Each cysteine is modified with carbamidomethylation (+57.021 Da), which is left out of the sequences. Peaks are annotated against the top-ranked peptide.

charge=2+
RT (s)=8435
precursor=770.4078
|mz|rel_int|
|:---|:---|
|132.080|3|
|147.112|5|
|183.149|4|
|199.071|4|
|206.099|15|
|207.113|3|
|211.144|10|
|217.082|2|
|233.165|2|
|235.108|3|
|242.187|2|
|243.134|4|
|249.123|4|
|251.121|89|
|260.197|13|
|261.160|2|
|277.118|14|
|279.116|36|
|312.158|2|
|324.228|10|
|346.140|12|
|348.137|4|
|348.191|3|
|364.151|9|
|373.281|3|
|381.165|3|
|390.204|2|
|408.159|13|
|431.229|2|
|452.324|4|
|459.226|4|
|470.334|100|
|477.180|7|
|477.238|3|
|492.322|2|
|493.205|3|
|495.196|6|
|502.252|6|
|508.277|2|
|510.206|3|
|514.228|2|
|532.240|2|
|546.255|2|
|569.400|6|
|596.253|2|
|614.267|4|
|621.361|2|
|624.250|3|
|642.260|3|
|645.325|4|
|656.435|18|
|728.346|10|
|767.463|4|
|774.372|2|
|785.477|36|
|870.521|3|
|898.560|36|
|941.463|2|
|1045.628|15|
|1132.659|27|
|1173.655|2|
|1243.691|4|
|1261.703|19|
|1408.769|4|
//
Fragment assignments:
y1 +K: 147.11
y2 +L: 260.20
y3 +L: 373.28
y4 +P: 470.33
y5 +V: 569.40
y6 +S: 656.44
y7 +E: 785.48
y8 +I: 898.56
y9 +F: 1045.63
y10 +S: 1132.66
y11 +E: 1261.70
y12 +F: 1408.77
b2 +MF: 279.12
b3 +E: 408.16
b4 +S: 495.20
b5 +F: 642.26
y2-H2O: 242.19
y4-H2O: 452.32
y7-H2O: 767.46
y11-H2O: 1243.69
b4-H2O: 477.18
b5-H2O: 624.25
a2: 251.12
a5: 614.27
internal PL-CO: 183.15
internal ES-H2O: 199.07
internal SF-CO: 207.11
internal PL: 211.14
internal ES: 217.08
internal FI-CO: 233.17
internal SF: 235.11
internal IE: 243.13
internal FE-CO: 249.12
internal FI: 261.16
internal FE: 277.12
internal PLL: 324.23
internal FES-H2O: 346.14
internal SFI: 348.19
internal FES: 364.15
internal FIE: 390.20
internal ESFI: 477.24
Top candidate: MFESFIESVPLLK (99%)
Mods: none
Elemental formula: C73H114N14O20S
Explained intensity: 87%
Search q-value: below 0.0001
Protein match: cAMP-dependent protein kinase type II-alpha regulatory subunit (PRKAR2A, P13861)
Species: Homo sapiens
Stretches of unproven order: none

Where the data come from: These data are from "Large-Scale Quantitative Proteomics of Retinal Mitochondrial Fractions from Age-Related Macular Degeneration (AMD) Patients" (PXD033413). In terms of species, the sample is from Homo sapiens. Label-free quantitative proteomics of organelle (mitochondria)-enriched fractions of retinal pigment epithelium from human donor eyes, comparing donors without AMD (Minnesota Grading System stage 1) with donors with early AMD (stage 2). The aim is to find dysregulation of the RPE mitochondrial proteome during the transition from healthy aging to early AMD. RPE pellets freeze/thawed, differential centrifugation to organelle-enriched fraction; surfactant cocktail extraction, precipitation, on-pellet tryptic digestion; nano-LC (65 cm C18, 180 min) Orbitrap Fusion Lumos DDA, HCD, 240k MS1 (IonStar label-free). The digestion used trypsin. These spectra were measured on Orbitrap Fusion Lumos.